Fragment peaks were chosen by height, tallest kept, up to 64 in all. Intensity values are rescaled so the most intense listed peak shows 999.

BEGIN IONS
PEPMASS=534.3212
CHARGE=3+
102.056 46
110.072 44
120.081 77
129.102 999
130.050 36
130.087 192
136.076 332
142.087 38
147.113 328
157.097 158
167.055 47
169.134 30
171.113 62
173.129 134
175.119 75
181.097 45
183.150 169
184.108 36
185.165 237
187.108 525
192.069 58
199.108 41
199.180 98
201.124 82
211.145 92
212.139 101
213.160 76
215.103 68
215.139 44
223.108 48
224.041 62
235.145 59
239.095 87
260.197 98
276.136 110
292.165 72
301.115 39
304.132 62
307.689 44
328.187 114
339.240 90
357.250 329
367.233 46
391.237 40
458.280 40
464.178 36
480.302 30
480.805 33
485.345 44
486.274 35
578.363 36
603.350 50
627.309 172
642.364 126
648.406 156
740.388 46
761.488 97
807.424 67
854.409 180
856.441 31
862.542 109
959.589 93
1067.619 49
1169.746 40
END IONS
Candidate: GVM(ox)KPIPTLYKPLK
Match confidence: high, 99%
PTMs: oxidation on M3; Formula: C76H129N17O18S; Calculated monoisotopic mass: 1599.9422 Da; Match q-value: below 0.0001; Protein match: Chorismate synthase (aroC, P31104); Protein positions: 310-323
Annotated peaks:
- a2, 129.102
- Imm-Y, 136.076
- y3, 357.250
- y1, 147.113
- y1-NH3, 130.087
- PI-CO internal, 183.150
- b2, 157.097
- y5, 648.406
- b6, 642.364
- a3, 276.136
- y7, 862.542
- y2, 260.197
- y6, 761.488
- y8, 959.589
- PI internal, 211.145
- y3-H2O, 339.240
- YK internal, 292.165
- b3, 304.132
- PT-CO internal, 171.113
- PTLYK internal, 603.350
- PT-H2O internal, 181.097
- TL internal, 215.139
- y4, 485.345
- PT internal, 199.108
- y10, 1169.746
- b6-CH4SO, 578.363
- M(ox)KPI internal, 486.274
- y8²⁺ iso1, 480.805
- y8²⁺, 480.302

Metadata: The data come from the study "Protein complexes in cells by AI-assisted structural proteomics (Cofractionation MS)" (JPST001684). The sample is from Bacillus subtilis subsp. subtilis str. 168. Recorded for this sample: strain: 168. The sample was digested using trypsin. Tandem mass spectra were obtained on Q Exactive.